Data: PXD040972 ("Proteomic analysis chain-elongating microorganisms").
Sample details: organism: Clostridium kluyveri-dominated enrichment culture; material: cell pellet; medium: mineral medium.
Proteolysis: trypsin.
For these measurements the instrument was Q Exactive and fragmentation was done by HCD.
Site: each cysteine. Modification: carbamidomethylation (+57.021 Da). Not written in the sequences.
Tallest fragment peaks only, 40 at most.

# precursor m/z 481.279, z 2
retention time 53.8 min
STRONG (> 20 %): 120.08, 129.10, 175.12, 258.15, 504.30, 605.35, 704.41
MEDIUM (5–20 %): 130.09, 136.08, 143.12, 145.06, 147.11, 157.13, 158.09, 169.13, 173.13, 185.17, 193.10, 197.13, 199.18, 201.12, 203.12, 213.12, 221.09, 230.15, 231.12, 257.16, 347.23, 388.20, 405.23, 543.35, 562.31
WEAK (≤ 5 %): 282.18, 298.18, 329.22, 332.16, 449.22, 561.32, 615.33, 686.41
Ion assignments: [(175.12, "y1 +R"), (405.23, "y3 +MV"), (504.30, "y4 +V"), (605.35, "y5 +T"), (704.41, "y6 +V"), (145.06, "b2 +SG"), (258.15, "b3 +L"), (158.09, "y1-17"), (257.16, "y2-17"), (388.20, "y3-17"), (686.41, "y6-18"), (230.15, "a3"), (173.13, "VT-28 internal"), (201.12, "VT internal"), (203.12, "VM-28 internal"), (231.12, "VM internal"), (332.16, "TVM internal")]
Proposed peptide: SGLVTVMVR, probability 0.99
Modifications: none
Elemental formula: C41H76N12O12S
Calculated monoisotopic mass: 960.5426 Da
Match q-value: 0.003
Neutral mass: 960.543 Da
Peptide ends: one end was not made by the enzyme